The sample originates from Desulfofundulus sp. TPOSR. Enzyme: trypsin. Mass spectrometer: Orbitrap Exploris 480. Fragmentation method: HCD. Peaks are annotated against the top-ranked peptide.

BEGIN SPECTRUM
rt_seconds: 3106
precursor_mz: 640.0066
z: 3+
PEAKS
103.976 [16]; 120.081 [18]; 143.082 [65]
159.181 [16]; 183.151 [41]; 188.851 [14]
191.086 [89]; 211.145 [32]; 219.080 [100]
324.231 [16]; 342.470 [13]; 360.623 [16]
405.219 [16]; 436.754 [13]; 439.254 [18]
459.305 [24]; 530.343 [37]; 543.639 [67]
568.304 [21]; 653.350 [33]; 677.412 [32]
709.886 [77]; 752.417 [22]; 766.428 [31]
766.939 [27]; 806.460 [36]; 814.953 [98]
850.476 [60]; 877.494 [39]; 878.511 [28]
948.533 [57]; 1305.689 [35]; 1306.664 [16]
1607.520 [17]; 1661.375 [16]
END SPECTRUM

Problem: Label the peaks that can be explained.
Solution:
459.31: y4
530.34: y5
677.41: y6
806.46: y7
877.49: y8
439.25: y8++
948.53: y9
1305.69: y12
653.35: y12++
709.89: y13++
766.43: y14++
814.95: y15++
543.64: y15+++
850.48: y16++
219.08: b2
191.09: a2
143.08: internal AA
183.15: internal PI-CO
211.15: internal PI
324.23: internal PII
568.30: internal PIIDE
120.08: Imm-F

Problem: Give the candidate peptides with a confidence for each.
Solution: SMAPIIDELAAEFAGRVK
Confidence in the match: high
Lower-ranked matches: none in contention